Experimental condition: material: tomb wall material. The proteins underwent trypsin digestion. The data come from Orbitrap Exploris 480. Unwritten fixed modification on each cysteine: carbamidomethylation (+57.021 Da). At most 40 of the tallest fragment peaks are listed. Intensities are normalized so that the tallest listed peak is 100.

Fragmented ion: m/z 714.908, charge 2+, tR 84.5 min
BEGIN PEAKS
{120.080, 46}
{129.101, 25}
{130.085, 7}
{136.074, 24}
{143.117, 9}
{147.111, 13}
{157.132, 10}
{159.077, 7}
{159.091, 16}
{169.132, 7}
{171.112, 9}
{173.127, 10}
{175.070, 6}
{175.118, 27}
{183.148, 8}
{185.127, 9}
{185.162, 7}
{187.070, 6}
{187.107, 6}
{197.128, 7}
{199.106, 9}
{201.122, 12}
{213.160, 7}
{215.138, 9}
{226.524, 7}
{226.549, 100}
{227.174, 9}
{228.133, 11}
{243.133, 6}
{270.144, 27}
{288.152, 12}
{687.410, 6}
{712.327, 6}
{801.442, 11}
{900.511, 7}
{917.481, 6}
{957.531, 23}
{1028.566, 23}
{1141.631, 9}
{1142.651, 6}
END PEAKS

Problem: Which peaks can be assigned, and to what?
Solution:
* 147.111 = y1 +K
* 801.442 = y8
* 900.511 = y9 +V
* 957.531 = y10 +G
* 1028.566 = y11 +A
* 175.070 = b2 +SS
* 288.152 = b3 +I
* 129.101 = y1-18
* 130.085 = y1-17
* 270.144 = b3-18
* 228.133 = int(AGV)

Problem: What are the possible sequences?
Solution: SSILAGVNALADAVK
Confidence in the match: 99%

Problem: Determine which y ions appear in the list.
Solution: y1, y8, y9, y10 and y11.

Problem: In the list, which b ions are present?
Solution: b2 and b3.

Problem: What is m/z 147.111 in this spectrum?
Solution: The ion y1 gives the peak at m/z 147.111; it corresponds to the last residue (K), charge 1+.